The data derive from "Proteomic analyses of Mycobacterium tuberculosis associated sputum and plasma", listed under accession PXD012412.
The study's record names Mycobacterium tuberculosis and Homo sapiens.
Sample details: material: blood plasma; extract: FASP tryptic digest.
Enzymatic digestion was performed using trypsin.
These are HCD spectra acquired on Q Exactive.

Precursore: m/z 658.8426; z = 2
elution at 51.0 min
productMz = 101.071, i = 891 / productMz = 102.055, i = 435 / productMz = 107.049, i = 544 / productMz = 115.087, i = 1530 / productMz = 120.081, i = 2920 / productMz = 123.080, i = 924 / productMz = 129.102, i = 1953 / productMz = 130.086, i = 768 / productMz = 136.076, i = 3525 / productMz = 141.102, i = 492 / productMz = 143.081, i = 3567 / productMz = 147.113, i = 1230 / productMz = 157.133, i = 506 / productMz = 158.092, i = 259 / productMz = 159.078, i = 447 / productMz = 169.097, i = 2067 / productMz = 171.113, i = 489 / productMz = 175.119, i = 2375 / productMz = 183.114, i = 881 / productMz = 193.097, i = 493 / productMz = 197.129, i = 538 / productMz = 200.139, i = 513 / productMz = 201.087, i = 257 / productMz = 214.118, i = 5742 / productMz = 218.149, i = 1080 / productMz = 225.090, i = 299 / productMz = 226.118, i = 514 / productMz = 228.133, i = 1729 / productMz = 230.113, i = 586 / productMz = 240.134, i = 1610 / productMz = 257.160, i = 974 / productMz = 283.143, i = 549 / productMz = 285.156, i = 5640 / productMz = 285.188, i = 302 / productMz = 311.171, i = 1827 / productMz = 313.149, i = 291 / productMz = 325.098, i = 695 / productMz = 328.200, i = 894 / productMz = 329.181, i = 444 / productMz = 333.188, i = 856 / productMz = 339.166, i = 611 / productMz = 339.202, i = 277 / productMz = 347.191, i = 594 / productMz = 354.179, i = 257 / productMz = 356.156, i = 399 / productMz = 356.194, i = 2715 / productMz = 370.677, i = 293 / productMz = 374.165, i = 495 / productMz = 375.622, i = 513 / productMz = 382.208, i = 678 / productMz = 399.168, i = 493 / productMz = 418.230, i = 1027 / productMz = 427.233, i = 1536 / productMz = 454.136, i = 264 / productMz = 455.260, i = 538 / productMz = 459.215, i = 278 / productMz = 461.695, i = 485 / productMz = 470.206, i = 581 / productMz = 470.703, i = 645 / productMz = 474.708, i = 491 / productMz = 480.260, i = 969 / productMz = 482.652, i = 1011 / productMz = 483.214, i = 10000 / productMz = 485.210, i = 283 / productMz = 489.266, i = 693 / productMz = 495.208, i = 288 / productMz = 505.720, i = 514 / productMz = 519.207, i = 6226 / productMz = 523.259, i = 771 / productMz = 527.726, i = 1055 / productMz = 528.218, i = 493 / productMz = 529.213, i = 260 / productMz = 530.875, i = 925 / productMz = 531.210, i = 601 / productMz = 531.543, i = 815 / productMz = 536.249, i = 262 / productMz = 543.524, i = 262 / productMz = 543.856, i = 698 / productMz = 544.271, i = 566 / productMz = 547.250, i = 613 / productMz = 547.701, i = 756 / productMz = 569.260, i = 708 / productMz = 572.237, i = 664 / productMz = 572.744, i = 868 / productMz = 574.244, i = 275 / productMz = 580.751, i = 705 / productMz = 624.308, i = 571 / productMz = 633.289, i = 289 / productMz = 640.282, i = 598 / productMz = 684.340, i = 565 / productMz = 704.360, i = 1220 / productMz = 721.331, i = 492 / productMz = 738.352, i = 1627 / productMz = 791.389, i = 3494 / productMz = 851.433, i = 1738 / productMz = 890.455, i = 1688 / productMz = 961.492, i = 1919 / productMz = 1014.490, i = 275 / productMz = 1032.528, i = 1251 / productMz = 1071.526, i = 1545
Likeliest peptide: AAAAAAVSGSAAAEAK
P(correct): 99%
Elemental formula: C54H93N17O21
Monoisotopic mass: 1315.6732 Da
Mass error: -1.9 ppm
Bond coverage: 12 of 15
Source protein: Attractin (ATRN, O75882)
Organism: Homo sapiens
Precursor neutral mass: 1315.671 Da
Stretches of unproven order: G9-A11
Fragment matches:
- 102.055: imm(E)
- 115.087: a2
- 129.102: y1-H2O
- 130.086: y1-NH3
- 143.081: b2
- 147.113: y1
- 200.139: y2-H2O
- 214.118: b3
- 218.149: y2
- 230.113: internal-SAA
- 257.160: a4
- 285.156: b4
- 328.200: a5
- 329.181: y3-H2O
- 347.191: y3
- 356.194: b5
- 418.230: y4
- 427.233: b6
- 489.266: y5
- 704.360: y8
- 791.389: y9
- 890.455: y10
- 961.492: y11
- 1032.528: y12